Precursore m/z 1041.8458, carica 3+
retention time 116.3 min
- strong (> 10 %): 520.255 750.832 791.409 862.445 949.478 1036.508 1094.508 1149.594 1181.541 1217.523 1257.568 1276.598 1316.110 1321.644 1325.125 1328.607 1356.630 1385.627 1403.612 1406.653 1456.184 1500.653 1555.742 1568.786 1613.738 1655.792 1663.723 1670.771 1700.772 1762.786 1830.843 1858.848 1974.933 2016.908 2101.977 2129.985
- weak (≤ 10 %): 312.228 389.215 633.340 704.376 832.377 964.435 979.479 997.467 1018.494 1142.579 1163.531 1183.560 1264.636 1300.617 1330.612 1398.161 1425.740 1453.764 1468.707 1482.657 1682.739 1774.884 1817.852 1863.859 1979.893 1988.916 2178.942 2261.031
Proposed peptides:
- LVVYPWTQRYFDSFGDLSSASAIMGNAK	99%
PTMs: none | Molecular formula: C143H211N35O42S | Calculated mass: 3122.5172 Da | Mass error: -0.5 ppm | Cleavages seen: 19 of 27 | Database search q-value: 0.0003 | Neutral mass: 3122.516 Da | Residues whose order the peaks leave open: L1-V2, T7-Y10, G15-D16, G25-K28
Ion assignments: 1325.125 [y24^2] | 1036.508 [y11] | 1555.742 [y16] | 1406.653 [y25^2] | 1321.644 [y14] | 949.478 [y10] | 1149.594 [y12] | 1568.786 [b12] | 1316.110 [y24-H2O^2] | 791.409 [y8] | 1456.184 [y26^2] | 520.255 [y5] | 1974.933 [b16] | 862.445 [y9] | 1276.598 [y23^2] | 1670.771 [y17] | 633.340 [y6] | 312.228 [b3] | 704.376 [y7] | 389.215 [y4] | 1468.707 [y15] | 1183.560 [y22^2] | 1018.494 [y11-H2O] | 1453.764 [b11] | 1817.852 [y18]

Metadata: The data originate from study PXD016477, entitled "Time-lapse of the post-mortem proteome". Sample organism: Mus musculus. Recorded for this sample: strain: CBB6F1; material: mandible (dentary); genotype: wild type; treatment: post-mortem at 21 °C; time: 24 h post-mortem. Digestion of the proteins employed trypsin. Spectra from Q Exactive.